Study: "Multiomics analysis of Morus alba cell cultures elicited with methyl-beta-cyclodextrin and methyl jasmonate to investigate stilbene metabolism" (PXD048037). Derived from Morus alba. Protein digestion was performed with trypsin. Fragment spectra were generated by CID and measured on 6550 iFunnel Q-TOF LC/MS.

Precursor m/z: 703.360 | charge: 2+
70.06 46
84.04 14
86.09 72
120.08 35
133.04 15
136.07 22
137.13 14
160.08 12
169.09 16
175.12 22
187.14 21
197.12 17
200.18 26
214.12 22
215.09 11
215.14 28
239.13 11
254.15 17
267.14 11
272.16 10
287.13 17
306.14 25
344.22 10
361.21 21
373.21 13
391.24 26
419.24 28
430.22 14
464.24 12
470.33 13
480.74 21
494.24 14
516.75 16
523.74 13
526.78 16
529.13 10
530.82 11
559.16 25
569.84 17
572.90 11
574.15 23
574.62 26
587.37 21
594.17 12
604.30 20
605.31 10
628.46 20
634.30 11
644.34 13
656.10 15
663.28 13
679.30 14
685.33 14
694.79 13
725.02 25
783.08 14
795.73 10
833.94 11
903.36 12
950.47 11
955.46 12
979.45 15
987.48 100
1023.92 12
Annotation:
m/z 987.48: y8
m/z 494.24: y8++
m/z 215.14: b2
m/z 272.16: b3
m/z 419.24: b4
m/z 254.15: b3-H2O
m/z 391.24: a4
m/z 70.06: Imm-P
m/z 86.09: Imm-L/I
m/z 120.08: Imm-F
What it could be:
- ITGFPVIDDDWK: probable
Mods: none | Bond coverage: 3 of 11 | Neutral mass: 1404.705 Da | Order taken from the database: I1-T2, P5-K12